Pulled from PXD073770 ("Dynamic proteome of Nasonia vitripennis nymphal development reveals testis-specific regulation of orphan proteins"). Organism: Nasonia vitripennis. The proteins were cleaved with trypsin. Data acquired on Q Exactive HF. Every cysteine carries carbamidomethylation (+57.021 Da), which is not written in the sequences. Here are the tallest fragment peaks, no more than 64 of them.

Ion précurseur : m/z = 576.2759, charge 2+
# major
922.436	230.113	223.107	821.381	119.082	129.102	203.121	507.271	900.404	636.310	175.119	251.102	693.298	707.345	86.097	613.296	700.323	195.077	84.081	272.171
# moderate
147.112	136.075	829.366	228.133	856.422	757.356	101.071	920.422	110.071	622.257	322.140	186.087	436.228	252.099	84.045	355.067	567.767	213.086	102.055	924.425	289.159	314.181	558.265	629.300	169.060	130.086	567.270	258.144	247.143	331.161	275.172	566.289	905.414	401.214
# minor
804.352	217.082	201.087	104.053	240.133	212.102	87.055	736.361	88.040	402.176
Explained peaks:
- y8, 922.436
- b2, 230.113
- y7, 821.381
- y4, 507.271
- y5, 636.310
- y1, 175.119
- y6, 707.345
- immonium Q, 101.071
- y3, 436.228
- immonium E-H2O, 84.045
- precursor-NH3^2, 567.767
- b2-NH3, 213.086
- immonium E, 102.055
- y2, 289.159
- precursor-H2O^2, 567.270
- b3, 331.161
- y8-NH3, 905.414
- b2-H2O, 212.102
- immonium N, 87.055
Hits: {"TQTNAEAFNR": "very high"}
Elemental formula: C47H74N16O18
Precursor error: +0.5 ppm
Share of listed intensity explained: 38%
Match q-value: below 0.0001
Protein: Ubiquitin conjugation factor E4 B (100118546, A0A7M7H8F2)
Position in protein: 363-372
Taxon: Nasonia vitripennis
Observed mass: 1150.537 Da